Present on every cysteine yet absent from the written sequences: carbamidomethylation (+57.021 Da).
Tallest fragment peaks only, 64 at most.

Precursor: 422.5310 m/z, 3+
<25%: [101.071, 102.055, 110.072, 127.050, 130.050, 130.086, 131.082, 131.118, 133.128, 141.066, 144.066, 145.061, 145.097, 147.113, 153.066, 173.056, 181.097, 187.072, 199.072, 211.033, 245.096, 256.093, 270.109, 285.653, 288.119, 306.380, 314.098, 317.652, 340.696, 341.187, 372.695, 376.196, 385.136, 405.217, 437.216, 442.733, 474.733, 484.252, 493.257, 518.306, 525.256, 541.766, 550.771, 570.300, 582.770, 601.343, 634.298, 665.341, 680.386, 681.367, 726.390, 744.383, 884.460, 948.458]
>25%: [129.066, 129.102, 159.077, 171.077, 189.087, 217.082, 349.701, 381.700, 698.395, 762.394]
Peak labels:
147.11,y1
518.31,y5
665.34,y6
762.39,y7
381.70,y7(2+)
948.46,y9
474.73,y9(2+)
525.26,y10(2+)
582.77,y11(2+)
217.08,b2
129.10,y1-H2O
130.09,y1-NH3
601.34,y6-CH4SO
698.40,y7-CH4SO
744.38,y7-H2O
349.70,y7-CH4SO(2+)
372.70,y7-H2O(2+)
437.22,y8-H2O(2+)
884.46,y9-CH4SO
442.73,y9-CH4SO(2+)
493.26,y10-CH4SO(2+)
550.77,y11-CH4SO(2+)
199.07,b2-H2O
189.09,a2
270.11,internal-TGE-H2O
288.12,internal-TGE
102.06,E immonium
Best hit: TDTGEPM[+15.9949]GRGTK (confidence 0.99)
Calculated monoisotopic mass: 1264.5718 Da
Matched intensity: 62%
Organism: Homo sapiens
Order not shown by the fragments: G4-E5, G8-T11

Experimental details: The biological material was derived from Homo sapiens. Experimental condition: material: T lymphocyte nuclei; silac mix: resting vs IL-2 stimulated 5 min. Protease for the digest: trypsin. Fragmentation: HCD.